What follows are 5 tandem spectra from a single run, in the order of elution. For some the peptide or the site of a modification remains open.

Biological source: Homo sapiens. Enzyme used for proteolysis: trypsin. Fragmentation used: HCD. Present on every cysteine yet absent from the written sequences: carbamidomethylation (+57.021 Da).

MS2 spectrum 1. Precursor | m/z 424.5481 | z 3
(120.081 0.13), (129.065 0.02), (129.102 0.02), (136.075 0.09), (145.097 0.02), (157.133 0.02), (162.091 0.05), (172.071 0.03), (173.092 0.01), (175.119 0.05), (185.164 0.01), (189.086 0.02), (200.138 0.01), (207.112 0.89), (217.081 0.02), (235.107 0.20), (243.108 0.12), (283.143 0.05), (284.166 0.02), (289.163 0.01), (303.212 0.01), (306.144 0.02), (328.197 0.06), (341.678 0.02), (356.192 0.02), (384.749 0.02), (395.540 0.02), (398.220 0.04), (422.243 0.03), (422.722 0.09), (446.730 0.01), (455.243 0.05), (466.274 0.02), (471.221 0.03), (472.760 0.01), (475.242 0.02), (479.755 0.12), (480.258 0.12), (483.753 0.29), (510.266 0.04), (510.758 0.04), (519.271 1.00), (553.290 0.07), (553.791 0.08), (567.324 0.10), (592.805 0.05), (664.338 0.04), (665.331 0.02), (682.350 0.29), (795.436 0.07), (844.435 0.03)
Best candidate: SFAGNLN(+0.98)TYKR - 99%
Calculated mass: 1270.6306 Da
Error: -6.4 ppm
Taxon: Homo sapiens
Observed mass: 1270.622 Da
Peak identities:
mz,ion
120.081,immonium F
129.065,internal-AG
136.075,immonium Y
172.071,internal-GN
175.119,y1
189.086,internal-N(+0.98)T-CO
207.112,a2
217.081,internal-N(+0.98)T
235.107,b2
243.108,internal-AGN
284.166,y4 2+
303.212,y2
306.144,b3
341.678,y5 2+
356.192,internal-AGNL
395.540,y10 3+
398.220,y6 2+
446.730,y7-NH3 2+
455.243,y7 2+
466.274,y3
475.242,y8-NH3 2+
483.753,y8 2+
510.266,y9-H2O 2+
510.758,y9-NH3 2+
519.271,y9 2+
567.324,y4
592.805,y10 2+
664.338,y5-H2O
682.350,y5
795.436,y6

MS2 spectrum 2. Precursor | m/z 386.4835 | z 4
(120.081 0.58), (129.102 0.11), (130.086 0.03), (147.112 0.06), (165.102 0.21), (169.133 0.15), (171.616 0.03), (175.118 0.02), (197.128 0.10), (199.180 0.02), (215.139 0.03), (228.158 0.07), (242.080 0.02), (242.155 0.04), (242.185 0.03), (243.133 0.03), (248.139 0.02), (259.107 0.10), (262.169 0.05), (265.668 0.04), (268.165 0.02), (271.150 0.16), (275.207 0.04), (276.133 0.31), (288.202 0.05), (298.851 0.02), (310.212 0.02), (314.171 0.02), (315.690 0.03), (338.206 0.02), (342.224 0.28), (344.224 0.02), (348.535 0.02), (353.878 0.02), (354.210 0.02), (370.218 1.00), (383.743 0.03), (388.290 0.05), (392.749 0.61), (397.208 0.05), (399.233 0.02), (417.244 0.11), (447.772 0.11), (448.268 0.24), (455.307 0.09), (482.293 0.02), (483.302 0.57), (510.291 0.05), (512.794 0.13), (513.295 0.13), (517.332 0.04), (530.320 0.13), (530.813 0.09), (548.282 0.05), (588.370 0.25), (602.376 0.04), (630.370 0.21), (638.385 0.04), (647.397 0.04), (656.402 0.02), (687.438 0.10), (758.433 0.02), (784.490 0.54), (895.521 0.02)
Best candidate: RNVIFQPVAELKK selected as M+1 - 90%
Calculated mass: 1540.9089 Da
Taxon: Homo sapiens
Observed mass: 1541.905 Da (M+1 peak)
Peak identities:
mz,ion
120.081,immonium F
129.102,y1-H2O
130.086,y1-NH3
147.112,y1
169.133,internal-PV-CO
197.128,internal-PV
215.139,internal-EL-CO
242.155,b4 2+
242.185,internal-LK
243.133,internal-EL
248.139,internal-FQ-CO
262.169,y7 3+
268.165,internal-PVA
271.150,b2
275.207,y2
276.133,internal-FQ
314.171,internal-AEL
315.690,b5 2+
342.224,a3
344.224,y6 2+
353.878,y9 3+
354.210,y9 3+ 13C
370.218,b3
383.743,y7-H2O 2+
388.290,y3
392.749,y7 2+
397.208,internal-PVAE
447.772,y8-H2O 2+
448.268,y8-NH3 2+
455.307,a4
483.302,b4
510.291,internal-PVAEL
513.295,b9 2+
517.332,y4
588.370,y5
602.376,a5
630.370,b5
638.385,internal-PVAELK
687.438,y6
758.433,b6
784.490,y7
895.521,y8-NH3

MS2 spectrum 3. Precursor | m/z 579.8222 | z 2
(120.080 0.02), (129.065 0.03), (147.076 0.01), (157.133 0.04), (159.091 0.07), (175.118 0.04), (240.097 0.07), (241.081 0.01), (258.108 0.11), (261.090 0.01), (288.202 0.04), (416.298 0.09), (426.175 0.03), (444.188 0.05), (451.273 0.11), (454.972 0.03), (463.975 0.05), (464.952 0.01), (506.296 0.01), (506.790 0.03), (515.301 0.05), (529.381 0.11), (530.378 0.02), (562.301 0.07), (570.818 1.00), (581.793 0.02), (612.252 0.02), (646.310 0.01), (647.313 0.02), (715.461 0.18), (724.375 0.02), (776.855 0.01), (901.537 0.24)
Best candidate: EQWWLKLR - 99%
Calculated mass: 1157.6346 Da
Error: -4.1 ppm
Observed mass: 1157.630 Da
Peak identities:
mz,ion
159.091,immonium W
175.118,y1
240.097,b2-H2O
241.081,b2-NH3
258.108,b2
288.202,y2
416.298,y3
426.175,b3-H2O
444.188,b3
451.273,y6 2+
506.790,y7-NH3 2+
515.301,y7 2+
529.381,y4
570.818,precursor-H2O 2+
612.252,b4-H2O
715.461,y5
901.537,y6

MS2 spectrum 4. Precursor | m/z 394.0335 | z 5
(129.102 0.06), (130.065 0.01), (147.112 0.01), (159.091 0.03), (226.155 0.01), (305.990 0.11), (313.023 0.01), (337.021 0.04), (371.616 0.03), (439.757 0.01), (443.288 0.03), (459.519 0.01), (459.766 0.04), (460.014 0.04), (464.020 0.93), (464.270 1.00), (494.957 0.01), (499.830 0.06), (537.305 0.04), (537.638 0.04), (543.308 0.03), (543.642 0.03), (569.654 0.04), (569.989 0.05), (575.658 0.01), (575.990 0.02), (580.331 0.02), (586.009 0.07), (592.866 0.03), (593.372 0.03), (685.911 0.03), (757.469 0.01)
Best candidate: IPKEQWWLKLRPLMK - 90%
Calculated mass: 1965.1386 Da
Error: -3.8 ppm
Taxon: Homo sapiens
Observed mass: 1965.131 Da
Peak identities:
mz,ion
129.102,y1-H2O
147.112,y1
159.091,immonium W
443.288,y7 2+
499.830,y8 2+
543.308,y12 3+
543.642,y12 3+ 13C
586.009,y13 3+
592.866,y9 2+
593.372,y9 2+ 13C
685.911,y10 2+
757.469,y6

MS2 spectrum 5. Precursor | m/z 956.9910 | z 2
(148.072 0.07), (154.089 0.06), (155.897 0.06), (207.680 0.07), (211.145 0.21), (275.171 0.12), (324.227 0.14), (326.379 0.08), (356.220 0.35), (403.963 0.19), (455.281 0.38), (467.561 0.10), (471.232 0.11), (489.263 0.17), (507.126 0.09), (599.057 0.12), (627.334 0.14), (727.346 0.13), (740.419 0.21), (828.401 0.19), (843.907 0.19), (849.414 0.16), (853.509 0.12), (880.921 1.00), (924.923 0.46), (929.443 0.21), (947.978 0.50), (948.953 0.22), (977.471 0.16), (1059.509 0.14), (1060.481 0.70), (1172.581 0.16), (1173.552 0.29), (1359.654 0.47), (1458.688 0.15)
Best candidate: IIEVVDAIMTTAQ(+0.98)SHQR - 60% or IIEVVDAIMTTAQSHQ(+0.98)R - 40%
The fragments leave the site open.
Taxon: Homo sapiens
Observed mass: 1911.967 Da
Peak identities for the leading candidate:
mz,ion
356.220,b3
455.281,b4
727.346,y6
740.419,b7
828.401,y7
843.907,y15 2+
853.509,b8
929.443,y8
947.978,precursor-H2O 2+
1060.481,y9
1173.552,y10
1359.654,y12
1458.688,y13